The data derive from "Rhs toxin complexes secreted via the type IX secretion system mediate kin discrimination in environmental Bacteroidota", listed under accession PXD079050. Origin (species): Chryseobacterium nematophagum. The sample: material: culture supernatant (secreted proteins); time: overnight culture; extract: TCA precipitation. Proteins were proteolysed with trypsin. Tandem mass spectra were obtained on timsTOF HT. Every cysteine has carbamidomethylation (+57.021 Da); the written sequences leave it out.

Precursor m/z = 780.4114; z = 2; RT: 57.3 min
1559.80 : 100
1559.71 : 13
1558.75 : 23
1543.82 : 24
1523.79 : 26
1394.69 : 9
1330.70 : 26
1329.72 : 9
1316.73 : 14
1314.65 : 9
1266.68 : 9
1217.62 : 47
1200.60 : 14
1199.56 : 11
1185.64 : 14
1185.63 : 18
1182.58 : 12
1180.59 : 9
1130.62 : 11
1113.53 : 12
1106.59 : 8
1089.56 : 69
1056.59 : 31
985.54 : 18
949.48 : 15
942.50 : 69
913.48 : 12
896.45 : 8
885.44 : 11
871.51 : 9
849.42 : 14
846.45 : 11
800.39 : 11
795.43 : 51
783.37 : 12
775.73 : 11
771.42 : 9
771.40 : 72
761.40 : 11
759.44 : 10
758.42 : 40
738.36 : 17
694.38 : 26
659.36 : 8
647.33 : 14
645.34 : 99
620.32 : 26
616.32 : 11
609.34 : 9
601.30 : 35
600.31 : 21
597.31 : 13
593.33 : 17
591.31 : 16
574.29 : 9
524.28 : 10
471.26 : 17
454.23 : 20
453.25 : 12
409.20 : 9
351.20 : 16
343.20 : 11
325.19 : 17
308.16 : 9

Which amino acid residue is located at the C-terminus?
K (lysine).

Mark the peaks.
351.20 is y3 +FGK; 593.33 is y5 +EL; 694.38 is y6 +T; 795.43 is y7 +T; 942.50 is y8 +F; 1089.56 is y9 +F; 1217.62 is y10 +Q; 1330.70 is y11 +I; 343.20 is b3 +QTI; 471.26 is b4 +Q; 1200.60 is y10-NH3; 325.19 is b3-H2O; 453.25 is b4-H2O; 454.23 is b4-NH3; 600.31 is b5-H2O; 601.30 is b5-NH3; 849.42 is b7-NH3; 949.48 is b8-H2O; 771.40 is prec-H2O++

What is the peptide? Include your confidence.
QTIQFFTTELFGK (near certain)

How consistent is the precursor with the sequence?
The expected m/z is 780.4088, making the error +3.3 ppm.